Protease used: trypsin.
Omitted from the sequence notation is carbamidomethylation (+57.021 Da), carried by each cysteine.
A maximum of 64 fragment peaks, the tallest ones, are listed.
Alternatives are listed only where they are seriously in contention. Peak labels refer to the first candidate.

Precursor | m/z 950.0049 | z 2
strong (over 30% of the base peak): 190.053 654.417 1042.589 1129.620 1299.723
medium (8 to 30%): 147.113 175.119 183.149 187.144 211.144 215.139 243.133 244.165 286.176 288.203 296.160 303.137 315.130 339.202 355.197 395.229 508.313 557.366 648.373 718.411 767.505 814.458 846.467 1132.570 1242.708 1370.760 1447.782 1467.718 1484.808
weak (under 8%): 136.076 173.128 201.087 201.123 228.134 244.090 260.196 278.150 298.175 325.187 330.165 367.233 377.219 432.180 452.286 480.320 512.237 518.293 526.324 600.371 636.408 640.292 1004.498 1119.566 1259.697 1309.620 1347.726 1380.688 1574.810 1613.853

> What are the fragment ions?
175.119 y1 +R, 288.203 y2 +L, 518.293 y4 +TE, 718.411 y6 +TV, 846.467 y7 +Q, 1042.589 y9 +PV, 1129.620 y10 +S, 1242.708 y11 +L, 1299.723 y12 +G, 1370.760 y13 +A, 1484.808 y14 +N, 1613.853 y15 +E, 215.139 b2 +TL, 286.176 b3 +A, 512.237 b5-NH3, 640.292 b7-NH3, 187.144 a2, 173.128 internal LS-CO, 201.087 internal AE, 201.123 internal LS, 228.134 internal VQ, 243.133 internal EL, 298.175 internal LSP, 315.130 internal AEN, 325.187 internal PVQ, 330.165 internal VTE, 355.197 internal GLSP

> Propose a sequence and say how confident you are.
TLAENAGLSPVQTVTELR [99%]

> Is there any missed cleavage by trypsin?
No missed cleavages.

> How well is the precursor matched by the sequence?
From the calculated m/z, 950.0127, an error of -8.2 ppm follows.

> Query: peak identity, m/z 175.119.
At m/z 175.119: y1, corresponding to the last residue (R), charge 1+.

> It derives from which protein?
T-complex protein 1 subunit delta (G4VHD9), residues 461 to 478.